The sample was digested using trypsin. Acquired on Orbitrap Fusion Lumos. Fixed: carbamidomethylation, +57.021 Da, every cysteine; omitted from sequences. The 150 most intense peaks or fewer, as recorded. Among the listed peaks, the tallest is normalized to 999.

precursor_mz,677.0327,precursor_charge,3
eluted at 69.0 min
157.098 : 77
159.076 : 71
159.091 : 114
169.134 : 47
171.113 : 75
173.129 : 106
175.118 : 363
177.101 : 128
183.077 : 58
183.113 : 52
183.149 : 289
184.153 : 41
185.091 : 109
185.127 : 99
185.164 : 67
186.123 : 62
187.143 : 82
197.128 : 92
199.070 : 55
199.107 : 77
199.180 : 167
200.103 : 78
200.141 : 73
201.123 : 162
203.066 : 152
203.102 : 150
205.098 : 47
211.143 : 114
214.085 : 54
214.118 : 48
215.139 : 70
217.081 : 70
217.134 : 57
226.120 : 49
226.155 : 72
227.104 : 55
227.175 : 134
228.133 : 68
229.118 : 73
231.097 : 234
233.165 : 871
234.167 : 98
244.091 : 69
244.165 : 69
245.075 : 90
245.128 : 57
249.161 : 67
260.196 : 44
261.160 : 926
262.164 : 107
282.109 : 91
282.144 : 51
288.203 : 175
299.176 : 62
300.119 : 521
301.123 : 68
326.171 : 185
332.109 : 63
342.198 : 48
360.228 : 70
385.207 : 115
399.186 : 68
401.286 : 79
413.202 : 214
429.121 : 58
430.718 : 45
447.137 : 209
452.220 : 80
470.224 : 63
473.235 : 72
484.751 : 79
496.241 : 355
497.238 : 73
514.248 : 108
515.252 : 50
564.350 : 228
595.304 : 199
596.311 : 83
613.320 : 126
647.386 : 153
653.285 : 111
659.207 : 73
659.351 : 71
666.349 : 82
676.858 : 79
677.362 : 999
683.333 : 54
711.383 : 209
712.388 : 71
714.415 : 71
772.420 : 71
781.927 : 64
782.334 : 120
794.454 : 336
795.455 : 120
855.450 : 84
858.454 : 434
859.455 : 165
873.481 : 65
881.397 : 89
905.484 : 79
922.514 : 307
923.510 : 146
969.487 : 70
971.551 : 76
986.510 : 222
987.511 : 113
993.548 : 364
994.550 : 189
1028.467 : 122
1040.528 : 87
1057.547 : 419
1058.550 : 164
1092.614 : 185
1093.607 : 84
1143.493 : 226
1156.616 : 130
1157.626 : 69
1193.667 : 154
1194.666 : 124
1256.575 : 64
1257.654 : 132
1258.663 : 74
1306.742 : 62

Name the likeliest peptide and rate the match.
#1 FLVPSDLTVAQFM[+15.9949]YIIR	99%

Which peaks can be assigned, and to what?
175.118 [y1], 288.203 [y2], 401.286 [y3], 564.350 [y4], 711.383 [y5], 858.454 [y6], 986.510 [y7], 1057.547 [y8], 1156.616 [y9], 1257.654 [y10], 261.160 [b2], 360.228 [b3], 772.420 [b7], 647.386 [y5-CH4SO], 794.454 [y6-CH4SO], 922.514 [y7-CH4SO], 969.487 [y7-NH3], 993.548 [y8-CH4SO], 1040.528 [y8-NH3], 1092.614 [y9-CH4SO], 1193.667 [y10-CH4SO], 1306.742 [y11-CH4SO], 233.165 [a2], 282.109 [int(PSD-H2O)], 300.119 [int(PSD)], 399.186 [int(VPSD)], 413.202 [int(PSDL)], 514.248 [int(PSDLT)], 613.320 [int(PSDLTV)], 234.167 [a2 iso1], 262.164 [b2 iso1], 301.123 [int(PSD) iso1], 515.252 [int(PSDLT) iso1], 712.388 [y5 iso1], 795.455 [y6-CH4SO iso1], 859.455 [y6 iso1], 923.510 [y7-CH4SO iso1], 987.511 [y7 iso1], 994.550 [y8-CH4SO iso1], 1058.550 [y8 iso1], 1157.626 [y9 iso1], 1194.666 [y10-CH4SO iso1], 1258.663 [y10 iso1]

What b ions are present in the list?
b2, b3 and b7.

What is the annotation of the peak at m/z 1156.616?
The ion observed at m/z 1156.616 is y9. It represents the last 9 residues (VAQFMYIIR), charge 1+.

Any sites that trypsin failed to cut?
None present.